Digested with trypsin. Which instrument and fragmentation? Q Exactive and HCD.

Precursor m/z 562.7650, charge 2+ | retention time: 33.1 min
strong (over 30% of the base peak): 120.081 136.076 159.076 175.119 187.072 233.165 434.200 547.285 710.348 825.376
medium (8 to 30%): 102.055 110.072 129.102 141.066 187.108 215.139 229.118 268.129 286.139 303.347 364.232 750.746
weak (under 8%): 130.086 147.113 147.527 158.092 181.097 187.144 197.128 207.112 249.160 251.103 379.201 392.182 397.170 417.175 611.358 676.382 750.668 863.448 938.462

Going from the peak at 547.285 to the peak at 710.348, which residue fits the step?
The spacing comes out at 163.063. That corresponds to tyrosine (Y), residue mass 163.063.

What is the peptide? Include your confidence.
GEIDYLGSDR (prob. 0.99)

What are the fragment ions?
  175.119 y1
  434.200 y4
  547.285 y5
  710.348 y6
  825.376 y7
  938.462 y8
  187.072 b2
  158.092 y1-NH3
  417.175 y4-NH3
  397.170 b4-H2O
  159.076 a2
  229.118 internal ID
  392.182 internal IDY
  102.055 Imm-E
  136.076 Imm-Y

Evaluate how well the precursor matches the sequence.
Error +0.8 ppm vs. calculated m/z 562.7646.

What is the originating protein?
glycogenin glucosyltransferase (A0A1I8I0Q4), residues 554 to 563 (shared; other genes: 4).